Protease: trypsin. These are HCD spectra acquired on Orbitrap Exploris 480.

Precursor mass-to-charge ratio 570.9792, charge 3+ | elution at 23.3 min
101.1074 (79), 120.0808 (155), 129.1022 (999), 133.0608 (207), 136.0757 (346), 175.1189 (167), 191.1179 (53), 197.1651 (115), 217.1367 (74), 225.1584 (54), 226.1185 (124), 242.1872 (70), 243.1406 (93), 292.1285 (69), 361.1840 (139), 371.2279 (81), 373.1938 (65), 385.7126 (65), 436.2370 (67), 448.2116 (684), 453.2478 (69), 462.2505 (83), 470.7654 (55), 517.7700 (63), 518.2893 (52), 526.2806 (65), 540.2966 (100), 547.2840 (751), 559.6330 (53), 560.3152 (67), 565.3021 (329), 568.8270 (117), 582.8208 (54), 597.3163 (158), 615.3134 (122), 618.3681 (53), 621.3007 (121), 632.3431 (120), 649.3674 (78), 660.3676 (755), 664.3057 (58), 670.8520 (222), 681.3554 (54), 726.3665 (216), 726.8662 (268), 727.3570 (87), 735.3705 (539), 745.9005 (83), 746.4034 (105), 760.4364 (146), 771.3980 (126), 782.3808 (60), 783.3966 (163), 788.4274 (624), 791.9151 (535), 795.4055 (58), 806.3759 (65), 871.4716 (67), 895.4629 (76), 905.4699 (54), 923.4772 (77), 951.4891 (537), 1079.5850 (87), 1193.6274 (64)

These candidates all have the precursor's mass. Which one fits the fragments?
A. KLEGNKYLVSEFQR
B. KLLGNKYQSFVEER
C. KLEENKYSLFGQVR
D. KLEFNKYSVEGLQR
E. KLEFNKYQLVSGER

Best fit: E
b and y ion matches: 6 for A, 4 for B, 8 for C, 16 for D and 21 for E.

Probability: 99%
Peak labels:
101.1074 → a1
120.0808 → F immonium
136.0757 → Y immonium
175.1189 → y1
225.1584 → b2-NH3
242.1872 → b2
292.1285 → int YQ
361.1840 → y3
371.2279 → b3
385.7126 → y7-H2O++
448.2116 → y4
453.2478 → b7-H2O++
462.2505 → b7++
517.7700 → b8-NH3++
526.2806 → b8++
540.2966 → y9++
547.2840 → y5
565.3021 → prec-NH3+++
582.8208 → b9++
597.3163 → y10++
615.3134 → b5-NH3
632.3431 → b5
660.3676 → y6
670.8520 → y11++
726.3665 → y12-H2O++
726.8662 → y12-NH3++
735.3705 → y12++
760.4364 → b6
771.3980 → y7-NH3
783.3966 → y13-NH3++
788.4274 → y7
791.9151 → y13++
951.4891 → y8
1079.5850 → y9
1193.6274 → y10